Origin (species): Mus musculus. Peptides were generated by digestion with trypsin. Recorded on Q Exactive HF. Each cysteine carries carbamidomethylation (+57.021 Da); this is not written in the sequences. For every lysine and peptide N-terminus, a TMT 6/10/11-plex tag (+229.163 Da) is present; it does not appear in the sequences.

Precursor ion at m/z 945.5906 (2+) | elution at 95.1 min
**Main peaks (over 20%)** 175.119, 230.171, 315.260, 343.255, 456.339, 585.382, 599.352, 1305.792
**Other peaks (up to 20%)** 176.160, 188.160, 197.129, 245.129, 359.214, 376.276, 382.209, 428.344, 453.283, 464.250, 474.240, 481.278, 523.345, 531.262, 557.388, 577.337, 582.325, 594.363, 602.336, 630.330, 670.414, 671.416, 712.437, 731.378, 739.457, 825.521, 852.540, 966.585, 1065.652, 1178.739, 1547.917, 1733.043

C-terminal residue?
Arginine (R)

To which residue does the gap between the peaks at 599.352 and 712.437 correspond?
The gap amounts to 113.085; the matching residue is leucine or isoleucine (L/I) at residue mass 113.084.

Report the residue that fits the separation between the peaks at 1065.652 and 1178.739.
Here the gap is 113.087, a match for leucine or isoleucine (L/I) with its residue mass of 113.084.

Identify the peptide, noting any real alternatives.
ILEPGLNVLIPVLDR [very high]

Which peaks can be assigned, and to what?
175.12 is y1, 197.13 is internal-PV, 230.17 is cleaved tag, 315.26 is a1, 343.26 is b1, 382.21 is internal-PGLN, 428.34 is a2, 456.34 is b2, 481.28 is internal-PGLNV, 557.39 is a3, 582.33 is y5-NH3, 585.38 is b3, 594.36 is internal-PGLNVL, 599.35 is y5, 712.44 is y6, 739.46 is b5, 825.52 is y7, 852.54 is b6, 966.59 is b7, 1065.65 is b8, 1178.74 is b9, 1305.79 is y12, 1547.92 is y14
Likely interfering peptide: EDGVTPFMIFFK (2+, m/z 945.03): 376.28 is y1, 474.24 is b2, 523.35 is y2, 531.26 is b3, 630.33 is b4, 670.41 is y3, 731.38 is b5